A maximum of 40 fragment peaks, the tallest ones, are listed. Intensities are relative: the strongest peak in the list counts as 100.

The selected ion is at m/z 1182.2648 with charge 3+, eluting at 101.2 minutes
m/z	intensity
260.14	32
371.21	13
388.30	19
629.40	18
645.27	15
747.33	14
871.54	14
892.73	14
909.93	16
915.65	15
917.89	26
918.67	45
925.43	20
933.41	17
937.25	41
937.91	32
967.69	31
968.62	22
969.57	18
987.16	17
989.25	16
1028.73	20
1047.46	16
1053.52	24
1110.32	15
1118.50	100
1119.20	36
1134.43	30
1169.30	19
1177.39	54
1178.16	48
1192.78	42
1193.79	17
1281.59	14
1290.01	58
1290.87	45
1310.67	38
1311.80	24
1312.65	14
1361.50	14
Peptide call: GQDSEQPQAQLQPEAQLHAPAQPQPQLQLQLQ
Certainty: high
Modifications: none; Chemical formula: C152H242N46O52; Bond coverage: 8 of 31; Cleavage: one end was not made by the enzyme; Order not shown by the fragments: G1-Q6, P7-Q12, P13-L17, H18-Q22, P23-Q24, P25-L27, Q28-L29, L31-Q32
Peak identities:
260.14	32	y_2
371.21	13	b_4-NH3 or y_3-NH3
388.30	19	y_3
629.40	18	y_5
645.27	15	b_6
747.33	14	unknown
871.54	14	unknown
892.73	14	unknown
909.93	16	unknown
915.65	15	unknown
917.89	26	unknown
918.67	45	unknown
925.43	20	b_17²⁺
933.41	17	unknown
937.25	41	unknown
937.91	32	unknown
967.69	31	y_8
968.62	22	y_8 iso1
969.57	18	unknown
987.16	17	unknown
989.25	16	unknown
1028.73	20	unknown
1047.46	16	unknown
1053.52	24	unknown
1110.32	15	unknown
1118.50	100	y_20²⁺
1119.20	36	unknown
1134.43	30	unknown
1169.30	19	unknown
1177.39	54	b_22²⁺
1178.16	48	unknown
1192.78	42	y_10
1193.79	17	y_10 iso1
1281.59	14	unknown
1290.01	58	b_24²⁺
1290.87	45	unknown
1310.67	38	b_12
1311.80	24	b_12 iso1
1312.65	14	unknown
1361.50	14	unknown

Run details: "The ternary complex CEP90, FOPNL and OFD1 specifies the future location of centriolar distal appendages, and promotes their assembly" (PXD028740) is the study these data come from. Derived from Homo sapiens. Sample details: strain: HEK293 Flp-In T-REx; material: centrosome-nucleus complexes; extract: streptavidin pull-down (BioID). Cleavage enzyme: trypsin. The spectra come from Orbitrap Fusion, and fragmentation was by CID. Fragments were measured at unit resolution, so match them within 0.5 m/z.